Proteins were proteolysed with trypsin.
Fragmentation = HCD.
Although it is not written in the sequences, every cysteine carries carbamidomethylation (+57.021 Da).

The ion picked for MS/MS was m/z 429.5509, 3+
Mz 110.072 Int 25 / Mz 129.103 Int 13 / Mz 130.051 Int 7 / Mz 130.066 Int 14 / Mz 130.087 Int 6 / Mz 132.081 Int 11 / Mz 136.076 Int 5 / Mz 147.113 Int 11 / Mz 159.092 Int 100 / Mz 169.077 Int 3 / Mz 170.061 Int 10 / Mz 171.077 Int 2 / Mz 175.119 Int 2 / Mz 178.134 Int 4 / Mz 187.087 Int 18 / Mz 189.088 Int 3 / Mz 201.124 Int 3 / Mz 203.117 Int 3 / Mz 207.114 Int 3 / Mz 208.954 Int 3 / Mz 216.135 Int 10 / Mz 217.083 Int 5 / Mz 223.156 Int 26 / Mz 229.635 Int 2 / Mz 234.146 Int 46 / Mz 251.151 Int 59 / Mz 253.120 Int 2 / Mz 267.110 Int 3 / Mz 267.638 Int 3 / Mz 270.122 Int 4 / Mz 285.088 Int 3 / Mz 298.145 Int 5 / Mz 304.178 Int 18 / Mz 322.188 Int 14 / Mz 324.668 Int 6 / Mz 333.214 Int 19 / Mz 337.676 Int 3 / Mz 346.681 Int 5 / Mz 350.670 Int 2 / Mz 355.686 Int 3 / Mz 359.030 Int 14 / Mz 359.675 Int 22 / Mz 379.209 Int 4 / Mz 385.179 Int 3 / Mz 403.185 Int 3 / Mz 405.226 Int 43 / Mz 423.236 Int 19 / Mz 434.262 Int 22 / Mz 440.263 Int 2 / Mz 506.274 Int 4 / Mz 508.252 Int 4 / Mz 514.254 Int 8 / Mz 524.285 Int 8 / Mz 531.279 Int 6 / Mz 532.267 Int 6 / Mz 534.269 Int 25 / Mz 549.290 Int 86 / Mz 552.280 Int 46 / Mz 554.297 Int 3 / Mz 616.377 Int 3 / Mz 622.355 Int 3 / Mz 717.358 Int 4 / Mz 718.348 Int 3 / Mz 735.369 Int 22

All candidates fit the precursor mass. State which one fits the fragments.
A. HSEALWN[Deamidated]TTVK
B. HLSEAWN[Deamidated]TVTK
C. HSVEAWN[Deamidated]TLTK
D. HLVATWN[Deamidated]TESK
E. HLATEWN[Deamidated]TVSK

Choose E, HLATEWN[Deamidated]TVSK.

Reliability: 0.99
Peak annotations:
  110.072 Imm-H
  129.103 y1-H2O
  130.087 y1-NH3
  147.113 y1
  159.092 Imm-W
  189.088 int N[Deamidated]T-CO
  201.124 int TV
  203.117 b4-H2O^2
  216.135 y2-H2O
  217.083 int N[Deamidated]T
  223.156 a2
  234.146 y2
  251.151 b2
  267.638 b5-H2O^2
  304.178 b3-H2O
  322.188 b3
  333.214 y3
  359.675 y6-NH3^2
  403.185 int N[Deamidated]TVS
  405.226 b4-H2O
  423.236 b4
  434.262 y4
  524.285 a5
  531.279 y5-H2O
  532.267 y5-NH3
  534.269 b5-H2O
  549.290 y5
  552.280 b5
  717.358 y6-H2O
  718.348 y6-NH3
  735.369 y6